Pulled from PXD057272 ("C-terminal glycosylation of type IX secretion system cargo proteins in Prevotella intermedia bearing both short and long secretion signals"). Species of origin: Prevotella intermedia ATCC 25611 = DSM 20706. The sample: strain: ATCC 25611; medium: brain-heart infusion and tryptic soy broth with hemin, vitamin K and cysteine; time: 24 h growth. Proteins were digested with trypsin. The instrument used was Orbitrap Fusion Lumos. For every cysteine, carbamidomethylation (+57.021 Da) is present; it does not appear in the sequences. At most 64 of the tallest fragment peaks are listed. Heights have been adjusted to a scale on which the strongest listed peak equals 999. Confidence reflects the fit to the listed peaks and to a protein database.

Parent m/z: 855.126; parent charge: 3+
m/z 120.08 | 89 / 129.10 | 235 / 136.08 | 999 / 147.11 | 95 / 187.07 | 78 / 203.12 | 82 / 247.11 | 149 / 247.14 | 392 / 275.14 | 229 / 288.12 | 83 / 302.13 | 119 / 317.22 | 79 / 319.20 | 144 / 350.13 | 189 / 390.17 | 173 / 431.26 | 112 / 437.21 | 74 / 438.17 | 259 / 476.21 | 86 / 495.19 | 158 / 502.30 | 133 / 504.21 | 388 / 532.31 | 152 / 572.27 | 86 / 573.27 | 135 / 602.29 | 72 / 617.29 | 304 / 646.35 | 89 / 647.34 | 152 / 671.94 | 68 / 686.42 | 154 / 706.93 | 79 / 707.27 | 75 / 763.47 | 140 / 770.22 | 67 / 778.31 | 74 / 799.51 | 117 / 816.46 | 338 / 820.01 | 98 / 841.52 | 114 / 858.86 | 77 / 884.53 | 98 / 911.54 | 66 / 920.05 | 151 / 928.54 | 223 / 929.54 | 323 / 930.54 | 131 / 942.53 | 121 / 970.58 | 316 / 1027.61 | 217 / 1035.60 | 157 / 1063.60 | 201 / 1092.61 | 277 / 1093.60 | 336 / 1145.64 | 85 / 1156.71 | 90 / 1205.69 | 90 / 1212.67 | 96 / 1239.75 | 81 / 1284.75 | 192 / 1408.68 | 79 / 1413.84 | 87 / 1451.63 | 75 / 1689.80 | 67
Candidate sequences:
- [-17.0265]-QYYGETAEILKEKVELALANGLK: 99%
Mods: cyclisation to pyroglutamate on the N-terminus
Explained intensity: 48%
Backbone bonds with an ion: 18 of 22
Protein: Triosephosphate isomerase (tpiA, A0A2M8TS90)
Interpreted peaks:
147.11: y(1)
317.22: y(3)
431.26: y(4)
502.30: y(5)
686.42: y(7)
799.51: y(8)
928.54: y(9)
1027.61: y(10)
1284.75: y(12)
706.93: y(13)^2
763.47: y(14)^2
820.01: y(15)^2
884.53: y(16)^2
920.05: y(17)^2
970.58: y(18)^2
1063.60: y(20)^2
438.17: b(3)
495.19: b(4)
1408.68: b(12)
129.10: y(1)-H2O
911.54: y(17)-NH3^2
707.27: b(6)-H2O
778.31: b(7)-H2O
247.11: a(2)
187.07: internal GE
288.12: internal GET
302.13: internal ETA
350.13: internal YGE
136.08: immonium Y